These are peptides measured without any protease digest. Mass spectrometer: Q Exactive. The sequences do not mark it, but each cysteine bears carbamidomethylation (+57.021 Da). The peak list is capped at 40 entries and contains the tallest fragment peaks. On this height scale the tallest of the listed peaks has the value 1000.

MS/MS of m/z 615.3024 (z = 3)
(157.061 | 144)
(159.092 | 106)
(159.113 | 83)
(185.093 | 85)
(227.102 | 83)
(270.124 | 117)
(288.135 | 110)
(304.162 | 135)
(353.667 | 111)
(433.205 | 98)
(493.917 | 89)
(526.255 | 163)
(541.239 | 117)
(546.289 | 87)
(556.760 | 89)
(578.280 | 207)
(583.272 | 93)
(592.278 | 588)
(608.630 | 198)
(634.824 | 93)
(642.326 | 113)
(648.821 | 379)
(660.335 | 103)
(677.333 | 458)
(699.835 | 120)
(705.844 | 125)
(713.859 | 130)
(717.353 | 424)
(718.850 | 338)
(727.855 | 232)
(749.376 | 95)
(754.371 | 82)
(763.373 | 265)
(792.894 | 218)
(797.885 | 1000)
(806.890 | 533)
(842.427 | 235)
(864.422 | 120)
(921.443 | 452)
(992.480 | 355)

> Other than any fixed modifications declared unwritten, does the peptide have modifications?
None to report.

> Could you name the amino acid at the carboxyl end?
Asparagine (N)

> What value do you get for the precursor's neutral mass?
Neutral mass = 3 × (m/z − 1.00728) = 1842.885 Da.

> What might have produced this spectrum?
RDRYDYVGSAIGTASVN - 99%

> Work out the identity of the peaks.
353.67	b5++
556.76	b9++
583.27	b10-H2O++
592.28	b10++
648.82	b11++
677.33	b12++
718.85	b13-H2O++
727.86	b13++
754.37	b14-H2O++
763.37	b14++
797.89	b15-H2O++
806.89	b15++

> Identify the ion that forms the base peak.
At m/z 797.885: b15-H2O++, corresponding to the first 15 residues (RDRYDYVGSAIGTAS), charge 2+ after loss of water.

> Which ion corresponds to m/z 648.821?
That's b11++ at m/z 648.821, in other words the first 11 residues (RDRYDYVGSAI), charge 2+.

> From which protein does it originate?
DUF6844 domain-containing protein (FTL_0572, A0AAI8BHT9, Francisella tularensis), residues 88 to 104.

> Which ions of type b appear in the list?
b5, b9, b10, b11, b12, b13, b14 and b15.